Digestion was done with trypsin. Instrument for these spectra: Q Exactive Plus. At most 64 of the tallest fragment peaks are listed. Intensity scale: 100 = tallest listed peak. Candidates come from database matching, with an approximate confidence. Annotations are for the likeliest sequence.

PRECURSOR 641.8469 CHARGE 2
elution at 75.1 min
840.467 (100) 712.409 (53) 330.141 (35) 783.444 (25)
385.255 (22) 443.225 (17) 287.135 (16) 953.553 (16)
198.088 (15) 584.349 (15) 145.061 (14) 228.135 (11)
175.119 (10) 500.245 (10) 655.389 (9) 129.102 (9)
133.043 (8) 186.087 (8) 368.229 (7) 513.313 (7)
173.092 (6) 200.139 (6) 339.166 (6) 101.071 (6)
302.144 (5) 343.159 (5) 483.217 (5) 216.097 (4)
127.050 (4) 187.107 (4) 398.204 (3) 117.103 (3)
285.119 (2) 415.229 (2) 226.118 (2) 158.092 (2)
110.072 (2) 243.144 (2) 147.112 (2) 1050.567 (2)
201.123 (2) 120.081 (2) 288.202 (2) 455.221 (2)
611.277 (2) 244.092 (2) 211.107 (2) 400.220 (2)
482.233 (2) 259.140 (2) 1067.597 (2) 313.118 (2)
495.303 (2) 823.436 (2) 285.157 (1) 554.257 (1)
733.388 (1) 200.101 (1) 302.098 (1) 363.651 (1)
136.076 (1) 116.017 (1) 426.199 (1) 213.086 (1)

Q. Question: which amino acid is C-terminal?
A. The residue is arginine (R).

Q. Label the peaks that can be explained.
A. 175.12 is y(1); 288.20 is y(2); 385.26 is y(3); 513.31 is y(4); 584.35 is y(5); 655.39 is y(6); 712.41 is y(7); 783.44 is y(8); 840.47 is y(9); 953.55 is y(10); 1067.60 is y(11); 145.06 is b(1); 216.10 is b(2); 330.14 is b(3); 443.23 is b(4); 500.25 is b(5); 158.09 is y(1)-NH3; 368.23 is y(3)-NH3; 495.30 is y(4)-H2O; 823.44 is y(9)-NH3; 1050.57 is y(11)-NH3; 198.09 is b(2)-H2O; 426.20 is b(4)-NH3; 482.23 is b(5)-H2O; 483.22 is b(5)-NH3; 554.26 is b(6)-NH3; 611.28 is b(7)-NH3; 302.14 is a(3); 415.23 is a(4); 186.09 is internal-AN; 200.10 is internal-AQ; 200.14 is internal-NL-CO; 226.12 is internal-QP; 228.14 is internal-NL; 285.16 is internal-NLG; 101.07 is Q immonium

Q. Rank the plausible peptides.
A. (+43.01)-TANLGAGAAQPLR
Estimated confidence: fairly high

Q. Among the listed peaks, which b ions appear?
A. b1, b2, b3, b4 and b5.

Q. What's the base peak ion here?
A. The ion observed at m/z 840.467 is y(9). It represents the last 9 residues (GAGAAQPLR), charge 1+.

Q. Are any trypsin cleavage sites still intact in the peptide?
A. No missed cleavages.

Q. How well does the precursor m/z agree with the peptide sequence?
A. The theoretical m/z is 641.8468, which gives an error of +0.2 ppm.